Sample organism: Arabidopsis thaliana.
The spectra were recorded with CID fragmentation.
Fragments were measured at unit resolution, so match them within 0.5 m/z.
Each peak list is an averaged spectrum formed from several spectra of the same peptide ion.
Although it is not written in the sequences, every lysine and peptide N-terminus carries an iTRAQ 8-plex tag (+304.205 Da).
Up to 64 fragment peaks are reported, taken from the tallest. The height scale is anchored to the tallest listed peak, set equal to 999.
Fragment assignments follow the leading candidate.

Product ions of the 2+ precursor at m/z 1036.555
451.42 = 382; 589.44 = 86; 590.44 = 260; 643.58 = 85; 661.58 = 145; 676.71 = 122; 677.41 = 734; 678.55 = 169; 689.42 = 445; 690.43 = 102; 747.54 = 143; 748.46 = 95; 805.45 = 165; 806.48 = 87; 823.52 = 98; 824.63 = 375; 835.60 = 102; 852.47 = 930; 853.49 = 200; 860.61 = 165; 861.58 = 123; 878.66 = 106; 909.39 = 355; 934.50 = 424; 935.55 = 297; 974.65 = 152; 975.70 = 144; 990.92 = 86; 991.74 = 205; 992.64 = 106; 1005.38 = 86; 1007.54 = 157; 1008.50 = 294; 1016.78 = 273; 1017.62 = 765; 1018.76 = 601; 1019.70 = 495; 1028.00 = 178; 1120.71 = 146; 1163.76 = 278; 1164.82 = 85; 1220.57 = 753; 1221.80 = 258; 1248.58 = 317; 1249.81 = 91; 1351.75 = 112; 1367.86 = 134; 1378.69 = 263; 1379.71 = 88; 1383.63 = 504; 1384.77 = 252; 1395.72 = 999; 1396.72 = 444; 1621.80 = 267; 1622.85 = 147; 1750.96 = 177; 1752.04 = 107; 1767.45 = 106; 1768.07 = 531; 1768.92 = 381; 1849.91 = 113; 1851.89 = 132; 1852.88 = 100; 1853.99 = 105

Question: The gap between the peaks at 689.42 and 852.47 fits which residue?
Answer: Subtraction gives 163.05, which matches the residue mass of tyrosine (Y) (163.06).

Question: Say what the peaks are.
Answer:
451.42 → y1
590.44 → b3
677.41 → y3
678.55 → y3 isotope
689.42 → b4
690.43 → b4 isotope
824.63 → y4
835.60 → b5-NH3
852.47 → b5
853.49 → b5 isotope
909.39 → b6
1120.71 → b8
1163.76 → y7
1164.82 → y7 isotope
1220.57 → y8
1248.58 → b9
1378.69 → b10-NH3
1379.71 → b10-NH3 isotope
1383.63 → y9
1384.77 → y9 isotope
1395.72 → b10
1396.72 → b10 isotope
1621.80 → b12
1622.85 → b12 isotope

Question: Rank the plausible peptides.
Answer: GNNVYGPNQFPEK, 99%

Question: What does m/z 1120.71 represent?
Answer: m/z 1120.71 = b8; the first 8 residues (GNNVYGPN), charge 1+.